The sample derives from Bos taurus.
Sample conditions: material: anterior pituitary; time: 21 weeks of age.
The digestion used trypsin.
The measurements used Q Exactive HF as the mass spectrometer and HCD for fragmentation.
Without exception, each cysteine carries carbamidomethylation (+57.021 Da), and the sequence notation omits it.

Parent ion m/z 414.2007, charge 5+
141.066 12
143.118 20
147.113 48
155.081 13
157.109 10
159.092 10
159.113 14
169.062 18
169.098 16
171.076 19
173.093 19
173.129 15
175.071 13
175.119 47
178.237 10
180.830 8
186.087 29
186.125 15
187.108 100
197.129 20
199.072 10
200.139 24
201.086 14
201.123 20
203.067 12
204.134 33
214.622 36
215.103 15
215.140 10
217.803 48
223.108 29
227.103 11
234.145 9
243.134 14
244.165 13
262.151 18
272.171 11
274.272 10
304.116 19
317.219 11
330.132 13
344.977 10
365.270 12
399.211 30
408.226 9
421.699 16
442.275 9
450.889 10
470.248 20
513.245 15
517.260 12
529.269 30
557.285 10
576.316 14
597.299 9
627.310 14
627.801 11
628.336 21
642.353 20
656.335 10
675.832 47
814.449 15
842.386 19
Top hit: MGAEEAKPPEGKGEWAHSR [0.99]
Elemental formula: C88H135N27O29S
Theoretical neutral mass: 2065.9640 Da
Share of listed intensity explained: 21%
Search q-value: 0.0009
Observed mass: 2065.967 Da
Residues the ladder does not order: M1-K7, P9-K12, G13-W15
Fragment matches:
y1-H2O	157.109
immonium W	159.092
y1	175.119
y2	262.151
AEE internal	330.132
y3	399.211
y7++	421.699
y12+++	450.889
y4	470.248
y11++	627.310
y12++	675.832
y7	842.386